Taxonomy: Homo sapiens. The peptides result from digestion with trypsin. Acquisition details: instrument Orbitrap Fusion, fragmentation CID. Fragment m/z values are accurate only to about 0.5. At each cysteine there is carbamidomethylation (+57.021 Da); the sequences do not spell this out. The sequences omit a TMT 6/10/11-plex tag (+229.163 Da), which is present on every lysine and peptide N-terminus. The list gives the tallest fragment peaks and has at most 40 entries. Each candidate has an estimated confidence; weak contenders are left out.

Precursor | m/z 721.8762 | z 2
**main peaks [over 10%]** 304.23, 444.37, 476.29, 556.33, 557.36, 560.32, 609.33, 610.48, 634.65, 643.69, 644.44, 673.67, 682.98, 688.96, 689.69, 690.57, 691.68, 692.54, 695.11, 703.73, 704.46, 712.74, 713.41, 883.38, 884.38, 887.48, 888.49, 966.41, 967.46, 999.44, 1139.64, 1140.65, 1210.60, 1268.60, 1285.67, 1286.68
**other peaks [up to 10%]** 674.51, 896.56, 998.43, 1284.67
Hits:
- GPGDINLQDER (prob. 90%)
Formula: C57[13C]4H100N17[15N]O22; Share of listed intensity explained: 39%; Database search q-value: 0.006; Neutral mass: 1441.738 Da
Fragment annotation: 304.23 y2 | 887.48 y7 | 444.37 y7^2+ | 556.33 b4 | 896.56 b7 | 1139.64 b9 | 1268.60 b10 | 712.74 precursor-18^2+ | 557.36 b4 isotope | 888.49 y7 isotope | 1140.65 b9 isotope